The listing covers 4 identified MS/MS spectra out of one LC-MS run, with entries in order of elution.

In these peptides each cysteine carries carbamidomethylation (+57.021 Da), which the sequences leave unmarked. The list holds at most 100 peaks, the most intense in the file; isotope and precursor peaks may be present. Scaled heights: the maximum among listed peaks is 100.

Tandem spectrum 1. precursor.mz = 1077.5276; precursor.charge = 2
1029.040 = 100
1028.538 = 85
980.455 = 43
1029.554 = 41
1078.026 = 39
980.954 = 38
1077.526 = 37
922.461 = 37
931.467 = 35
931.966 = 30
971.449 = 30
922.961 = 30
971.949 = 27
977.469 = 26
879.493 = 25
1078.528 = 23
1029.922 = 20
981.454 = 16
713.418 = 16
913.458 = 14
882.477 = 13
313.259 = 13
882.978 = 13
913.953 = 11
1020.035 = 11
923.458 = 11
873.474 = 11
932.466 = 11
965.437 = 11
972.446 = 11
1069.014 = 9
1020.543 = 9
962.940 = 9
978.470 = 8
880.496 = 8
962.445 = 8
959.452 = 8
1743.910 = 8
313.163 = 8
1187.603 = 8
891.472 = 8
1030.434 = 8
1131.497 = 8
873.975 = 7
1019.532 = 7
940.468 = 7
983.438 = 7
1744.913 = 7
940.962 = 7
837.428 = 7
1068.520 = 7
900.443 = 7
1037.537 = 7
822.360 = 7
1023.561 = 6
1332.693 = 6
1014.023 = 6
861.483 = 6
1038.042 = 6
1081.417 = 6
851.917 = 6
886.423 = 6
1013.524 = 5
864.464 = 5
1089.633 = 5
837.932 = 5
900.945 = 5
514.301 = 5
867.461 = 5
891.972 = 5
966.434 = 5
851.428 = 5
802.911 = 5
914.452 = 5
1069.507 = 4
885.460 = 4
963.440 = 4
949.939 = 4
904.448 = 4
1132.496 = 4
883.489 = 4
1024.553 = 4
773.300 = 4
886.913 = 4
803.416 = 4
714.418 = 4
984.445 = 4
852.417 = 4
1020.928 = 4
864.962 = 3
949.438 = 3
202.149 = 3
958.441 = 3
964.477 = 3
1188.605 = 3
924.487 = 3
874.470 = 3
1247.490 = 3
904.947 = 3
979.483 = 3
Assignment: RSS[Phospho]PSARPPDVPGQQPQAAK, 85%; else something unlisted, 15%
Explained peaks:
| m/z | ion |
|---|---|
| 313.163 | b3-98 |
| 514.301 | y5 |
| 822.360 | b7 |
| 924.487 | y9 |
| 1023.561 | y10 |
| 1028.538 | parent-98^2+ |
| 1029.040 | parent-98^2+ 13C |
| 1068.520 | parent-18^2+ |
| 1069.014 | parent-18^2+ 13C |
| 1069.507 | parent-18^2+ 13C2 |
| 1077.526 | parent^2+ |
| 1078.026 | parent^2+ 13C |
| 1078.528 | parent^2+ 13C2 |
| 1131.497 | b10 |
| 1132.496 | b10 13C |
| 1332.693 | y13 |
| 1743.910 | y17 |
| 1744.913 | y17 13C |

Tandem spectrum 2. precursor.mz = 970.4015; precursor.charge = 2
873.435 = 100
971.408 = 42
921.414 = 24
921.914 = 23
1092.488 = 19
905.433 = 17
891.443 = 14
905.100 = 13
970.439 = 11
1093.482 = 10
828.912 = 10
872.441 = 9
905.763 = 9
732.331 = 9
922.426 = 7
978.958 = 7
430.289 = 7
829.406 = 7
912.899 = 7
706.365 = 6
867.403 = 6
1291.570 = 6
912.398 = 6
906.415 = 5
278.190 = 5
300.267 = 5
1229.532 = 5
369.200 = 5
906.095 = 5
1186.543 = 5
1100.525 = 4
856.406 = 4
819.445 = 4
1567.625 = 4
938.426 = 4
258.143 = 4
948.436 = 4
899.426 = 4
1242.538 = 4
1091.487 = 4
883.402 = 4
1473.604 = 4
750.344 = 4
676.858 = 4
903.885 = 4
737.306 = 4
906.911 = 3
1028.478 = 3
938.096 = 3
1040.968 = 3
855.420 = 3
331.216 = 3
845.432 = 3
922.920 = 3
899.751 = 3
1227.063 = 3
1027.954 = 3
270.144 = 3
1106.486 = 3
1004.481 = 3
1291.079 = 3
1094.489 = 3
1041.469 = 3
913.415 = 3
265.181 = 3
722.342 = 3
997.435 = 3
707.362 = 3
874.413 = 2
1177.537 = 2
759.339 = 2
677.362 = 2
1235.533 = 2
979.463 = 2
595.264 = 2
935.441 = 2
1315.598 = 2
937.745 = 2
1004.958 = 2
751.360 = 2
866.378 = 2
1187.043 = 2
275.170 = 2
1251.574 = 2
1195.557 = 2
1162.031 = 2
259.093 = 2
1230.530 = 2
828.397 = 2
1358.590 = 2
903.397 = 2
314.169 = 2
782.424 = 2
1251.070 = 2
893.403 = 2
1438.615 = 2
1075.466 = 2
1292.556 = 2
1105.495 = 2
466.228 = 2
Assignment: S[Phospho]SLVDEHPEDAEFEQK, 90%; else SS[Phospho]LVDEHPEDAEFEQK, 10%
Positional isomers that this scan does not fully resolve.
Explained peaks (best match):
| m/z | ion |
|---|---|
| 258.143 | y2-17 |
| 270.144 | b3-98 |
| 275.170 | y2 |
| 737.306 | y12^2+ |
| 750.344 | b7-98 |
| 751.360 | y6 |
| 866.378 | y7 |
| 921.414 | parent-98^2+ |
| 921.914 | parent-98^2+ 13C |
| 1075.466 | y9-17 |
| 1092.488 | y9 |
| 1093.482 | y9 13C |
| 1094.489 | y9 13C2 |
| 1229.532 | y10 |
| 1230.530 | y10 13C |
| 1358.590 | y11 |
| 1438.615 | b13-98 |
| 1473.604 | y12 |
| 1567.625 | b14-98 |

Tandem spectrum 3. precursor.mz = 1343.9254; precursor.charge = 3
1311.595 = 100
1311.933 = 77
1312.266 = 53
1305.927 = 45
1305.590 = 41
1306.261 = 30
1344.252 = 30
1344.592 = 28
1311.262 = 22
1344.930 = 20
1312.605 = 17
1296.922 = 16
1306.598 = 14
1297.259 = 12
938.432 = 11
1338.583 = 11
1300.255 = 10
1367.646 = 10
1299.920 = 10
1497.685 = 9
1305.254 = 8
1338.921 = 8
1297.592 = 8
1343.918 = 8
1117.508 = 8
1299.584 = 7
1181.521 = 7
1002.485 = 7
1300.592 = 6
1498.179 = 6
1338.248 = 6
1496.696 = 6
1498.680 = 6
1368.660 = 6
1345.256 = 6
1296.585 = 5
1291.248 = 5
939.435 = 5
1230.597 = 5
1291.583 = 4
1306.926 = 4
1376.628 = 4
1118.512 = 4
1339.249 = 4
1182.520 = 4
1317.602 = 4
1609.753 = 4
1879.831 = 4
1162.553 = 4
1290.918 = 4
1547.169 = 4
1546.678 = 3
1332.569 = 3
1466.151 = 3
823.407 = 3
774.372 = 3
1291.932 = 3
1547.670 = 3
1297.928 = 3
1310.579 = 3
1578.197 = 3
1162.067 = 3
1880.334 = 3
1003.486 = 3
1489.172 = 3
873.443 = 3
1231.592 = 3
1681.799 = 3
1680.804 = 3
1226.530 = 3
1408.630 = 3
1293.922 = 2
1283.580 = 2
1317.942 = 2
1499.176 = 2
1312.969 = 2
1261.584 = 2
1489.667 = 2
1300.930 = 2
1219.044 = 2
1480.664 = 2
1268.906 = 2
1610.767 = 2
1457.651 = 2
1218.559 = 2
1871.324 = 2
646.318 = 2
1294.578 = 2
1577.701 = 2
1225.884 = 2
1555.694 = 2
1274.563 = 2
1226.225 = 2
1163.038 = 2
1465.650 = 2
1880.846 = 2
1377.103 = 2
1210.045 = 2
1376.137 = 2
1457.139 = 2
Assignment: KELNSNHDGADETS[Phospho]EKEQQEAIEHIDEVQNEIDR, 85%; else KELNSNHDGADET[Phospho]SEKEQQEAIEHIDEVQNEIDR, 10%
Positional isomers that this scan does not fully resolve.
Explained peaks (best match):
| m/z | ion |
|---|---|
| 646.318 | y5 |
| 774.372 | y6 |
| 823.407 | b7 |
| 873.443 | y7 |
| 938.432 | b8 |
| 939.435 | b8 13C |
| 1002.485 | y8 |
| 1003.486 | y8 13C |
| 1117.508 | y9 |
| 1118.512 | y9 13C |
| 1162.067 | y19^2+ |
| 1181.521 | b11 |
| 1182.520 | b11 13C |
| 1218.559 | b22-98^2+ |
| 1230.597 | y10 |
| 1231.592 | y10 13C |
| 1310.579 | b12 |
| 1311.262 | parent-98^3+ |
| 1311.595 | y22-98^2+ |
| 1338.248 | parent-17^3+ |
| 1338.583 | parent-17^3+ 13C |
| 1338.921 | parent-17^3+ 13C2 |
| 1339.249 | parent-17^3+ 13C3 |
| 1343.918 | parent^3+ |
| 1344.252 | parent^3+ 13C |
| 1344.592 | parent^3+ 13C2 |
| 1344.930 | parent^3+ 13C3 |
| 1367.646 | y11 |
| 1368.660 | y11 13C |
| 1376.137 | y23-98^2+ |
| 1376.628 | y23-98^2+ 13C |
| 1457.139 | b25^2+ |
| 1457.651 | b25^2+ 13C |
| 1465.650 | b26-98^2+ |
| 1466.151 | b26-98^2+ 13C |
| 1496.696 | y12 |
| 1497.685 | y26-98^2+ |
| 1498.179 | y26-98^2+ 13C |
| 1498.680 | y26-98^2+ 13C2 |
| 1499.176 | y26-98^2+ 13C3 |
| 1546.678 | y26^2+ |
| 1547.169 | y26^2+ 13C |
| 1547.670 | y26^2+ 13C2 |
| 1609.753 | y13 |
| 1610.767 | y13 13C |
| 1680.804 | y14 |
| 1681.799 | y14 13C |

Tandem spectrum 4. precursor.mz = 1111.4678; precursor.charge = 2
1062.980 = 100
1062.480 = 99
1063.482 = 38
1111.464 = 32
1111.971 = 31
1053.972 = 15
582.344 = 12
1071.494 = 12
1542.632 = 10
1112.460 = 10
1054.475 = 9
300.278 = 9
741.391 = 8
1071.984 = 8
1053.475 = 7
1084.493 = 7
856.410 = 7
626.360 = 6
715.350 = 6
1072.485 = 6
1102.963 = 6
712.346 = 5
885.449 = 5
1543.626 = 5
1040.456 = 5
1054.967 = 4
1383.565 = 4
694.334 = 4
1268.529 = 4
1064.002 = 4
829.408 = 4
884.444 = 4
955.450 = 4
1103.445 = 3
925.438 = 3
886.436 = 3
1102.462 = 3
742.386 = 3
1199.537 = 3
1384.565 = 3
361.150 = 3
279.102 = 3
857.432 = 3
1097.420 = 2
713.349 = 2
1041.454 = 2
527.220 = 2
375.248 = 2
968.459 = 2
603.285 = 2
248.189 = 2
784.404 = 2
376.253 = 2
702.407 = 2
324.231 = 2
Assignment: RNLLEDDS[Phospho]DEEEDFFLR, 90%
Explained peaks:
| m/z | ion |
|---|---|
| 582.344 | y4 |
| 626.360 | b5 |
| 741.391 | b6 |
| 856.410 | b7 |
| 925.438 | b8-98 |
| 955.450 | y7 |
| 1040.456 | b9-98 |
| 1041.454 | b9-98 13C |
| 1062.480 | parent-98^2+ |
| 1062.980 | parent-98^2+ 13C |
| 1063.482 | parent-98^2+ 13C2 |
| 1084.493 | y8 |
| 1102.462 | parent-18^2+ |
| 1102.963 | parent-17^2+ |
| 1111.464 | parent^2+ |
| 1111.971 | parent^2+ 13C |
| 1199.537 | y9 |
| 1268.529 | y10-98 |
| 1383.565 | y11-98 |
| 1384.565 | y11-98 13C |
| 1542.632 | b13-98 |
| 1543.626 | b13-98 13C |

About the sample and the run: Sample from Homo sapiens. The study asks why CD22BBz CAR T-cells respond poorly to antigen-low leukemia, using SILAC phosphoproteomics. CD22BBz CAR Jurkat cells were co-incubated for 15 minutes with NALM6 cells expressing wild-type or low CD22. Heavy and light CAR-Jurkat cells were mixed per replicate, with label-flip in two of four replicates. Conditions of this sample: strain: Jurkat (CD22BBz CAR clone) co-incubated with NALM6; material: cells; time: 15 min co-incubation; extract: phosphopeptides (TiO2 and Fe-NTA enrichment); fraction: high pH fraction 5. The digest was prepared with trypsin. Acquisition: HCD on Q Exactive HF-X.